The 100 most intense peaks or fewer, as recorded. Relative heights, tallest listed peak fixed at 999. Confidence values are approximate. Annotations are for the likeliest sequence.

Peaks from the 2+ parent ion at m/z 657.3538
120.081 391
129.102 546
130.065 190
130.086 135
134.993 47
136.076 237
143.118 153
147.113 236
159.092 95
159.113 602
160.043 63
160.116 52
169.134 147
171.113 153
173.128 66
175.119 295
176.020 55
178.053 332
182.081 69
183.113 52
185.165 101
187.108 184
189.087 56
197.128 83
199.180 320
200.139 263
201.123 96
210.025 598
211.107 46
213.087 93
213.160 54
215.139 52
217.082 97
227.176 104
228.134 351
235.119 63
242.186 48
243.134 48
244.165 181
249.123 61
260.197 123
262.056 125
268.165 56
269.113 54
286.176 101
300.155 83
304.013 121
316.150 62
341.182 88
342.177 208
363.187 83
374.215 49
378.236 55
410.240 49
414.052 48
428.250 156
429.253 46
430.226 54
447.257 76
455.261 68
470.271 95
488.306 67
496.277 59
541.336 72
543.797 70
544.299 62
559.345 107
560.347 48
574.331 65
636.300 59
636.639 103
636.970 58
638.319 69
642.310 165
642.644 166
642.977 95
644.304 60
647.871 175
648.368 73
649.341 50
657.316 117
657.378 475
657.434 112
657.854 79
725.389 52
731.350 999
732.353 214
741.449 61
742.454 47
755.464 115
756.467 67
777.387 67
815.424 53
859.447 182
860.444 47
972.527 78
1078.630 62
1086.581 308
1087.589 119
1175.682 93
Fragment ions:
ion	m/z
y(1)	175.119
a(2)	200.139
b(2)-17	211.107
b(2)	228.134
b(3)	342.177
y(7)^2+	430.226
b(4)	455.261
y(6)	731.350
y(6) isotope	732.353
y(7)	859.447
y(7) isotope	860.444
y(8)	972.527
y(9)	1086.581
y(9) isotope	1087.589
Best hit: NLNLKPGEC[Carbamidomethyl]LR (99%)
PTMs: carbamidomethylation on C9
Elemental formula: C55H96N18O17S
Monoisotopic mass: 1312.6922 Da
Precursor error: +0.7 ppm
Backbone bonds with an ion: 5 of 10
From protein: Galectin-1 (LGALS1, P09382)
Taxon: Homo sapiens
Cleavage: one end was not made by the enzyme
Order not fixed by the main ion series: N1-L2, P6-L10

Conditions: The biological material was derived from Homo sapiens. Conditions of this sample: material: oocyte (single cell); time: metaphase II; treatment: in vitro maturation. The sample was digested using trypsin. The measurements used Q Exactive HF as the mass spectrometer and HCD for fragmentation.